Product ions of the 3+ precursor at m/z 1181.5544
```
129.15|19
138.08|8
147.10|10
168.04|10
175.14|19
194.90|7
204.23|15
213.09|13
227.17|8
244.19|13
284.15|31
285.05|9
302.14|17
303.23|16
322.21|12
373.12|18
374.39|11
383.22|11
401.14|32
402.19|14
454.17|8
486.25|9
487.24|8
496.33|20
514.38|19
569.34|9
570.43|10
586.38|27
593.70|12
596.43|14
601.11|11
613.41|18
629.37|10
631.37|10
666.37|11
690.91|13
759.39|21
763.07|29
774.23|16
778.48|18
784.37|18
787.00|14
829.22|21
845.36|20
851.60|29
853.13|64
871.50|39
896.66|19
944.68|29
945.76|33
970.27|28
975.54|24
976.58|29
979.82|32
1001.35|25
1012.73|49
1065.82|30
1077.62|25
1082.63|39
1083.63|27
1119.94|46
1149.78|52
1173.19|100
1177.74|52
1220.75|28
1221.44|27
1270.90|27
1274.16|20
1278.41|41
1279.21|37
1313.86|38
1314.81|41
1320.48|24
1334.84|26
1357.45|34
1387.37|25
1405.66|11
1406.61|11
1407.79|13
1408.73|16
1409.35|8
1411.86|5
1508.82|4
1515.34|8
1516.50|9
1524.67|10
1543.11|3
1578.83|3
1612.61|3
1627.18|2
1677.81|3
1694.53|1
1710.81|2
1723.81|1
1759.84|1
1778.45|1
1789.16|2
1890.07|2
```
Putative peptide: TSLVLVDTSSVSDTNPANPENESEGQ[Deamidated]SSHPMRR, 0.45; TSLVLVDTSSVSDTNPANPEN[Deamidated]ESEGQSSHPMRR, 0.35
Neutral mass: 3541.641 Da
Fragment matches (top candidate):
y21^2 1177.74
y18^2 1012.73
y20^2 1119.94
y15^2 871.50
y24^2 1313.86
y25^2 1357.45
b4 401.14
b3-H2O 284.15
y23^2 1270.90
y22^2 1221.44
a10 975.54
b5-H2O 496.33
y1 175.14
b5 514.38
b6 613.41
b3 302.14
b14+i 1406.61
b14 1405.66
b4-H2O 383.22
y28^2 1515.34
y31^2 1677.81

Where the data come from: Origin (species): Mus musculus. Experimental condition: strain: TX1072 female embryonic stem cell line or derived clone; material: embryonic stem cell nuclear extract; extract: anti-FLAG immunoprecipitation, on-bead digest. The enzyme used for digestion was trypsin. Acquired on Orbitrap Fusion with HCD. The fragment scans are low resolution (about ±0.5 m/z).